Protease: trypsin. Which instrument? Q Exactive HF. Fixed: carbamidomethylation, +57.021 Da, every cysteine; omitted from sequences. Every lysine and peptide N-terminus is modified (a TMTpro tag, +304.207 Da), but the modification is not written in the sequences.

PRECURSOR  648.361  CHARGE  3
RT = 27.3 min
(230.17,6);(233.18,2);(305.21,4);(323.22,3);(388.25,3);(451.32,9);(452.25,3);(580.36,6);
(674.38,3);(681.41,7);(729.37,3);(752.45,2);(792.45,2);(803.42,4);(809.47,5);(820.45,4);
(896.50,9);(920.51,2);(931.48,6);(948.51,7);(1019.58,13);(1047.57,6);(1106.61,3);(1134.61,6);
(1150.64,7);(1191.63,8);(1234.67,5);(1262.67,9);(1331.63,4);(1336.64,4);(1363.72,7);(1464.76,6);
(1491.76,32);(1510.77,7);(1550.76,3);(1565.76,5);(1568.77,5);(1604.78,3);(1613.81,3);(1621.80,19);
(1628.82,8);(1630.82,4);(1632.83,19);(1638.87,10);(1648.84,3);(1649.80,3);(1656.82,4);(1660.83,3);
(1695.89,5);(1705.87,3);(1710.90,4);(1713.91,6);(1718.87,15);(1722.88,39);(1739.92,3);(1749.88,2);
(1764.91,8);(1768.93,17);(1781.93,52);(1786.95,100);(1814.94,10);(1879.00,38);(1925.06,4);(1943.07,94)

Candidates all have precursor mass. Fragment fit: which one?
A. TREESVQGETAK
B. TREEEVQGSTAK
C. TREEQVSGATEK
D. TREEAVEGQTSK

Option C: TREEQVSGATEK.

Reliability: 0.99
Fragment annotation: intact tag 305.21; y1 451.32; y2 580.36; b3-NH3 674.38; y3 681.41; y4 752.45; a4 792.45; b4-NH3 803.42; y5 809.47; b4 820.45; y6 896.50; a5 920.51; b5-NH3 931.48; b5 948.51; a6 1019.58; b6 1047.57; a7 1106.61; b7 1134.61; b8 1191.63; a9 1234.67; b9 1262.67; b10 1363.72; precursor 1943.07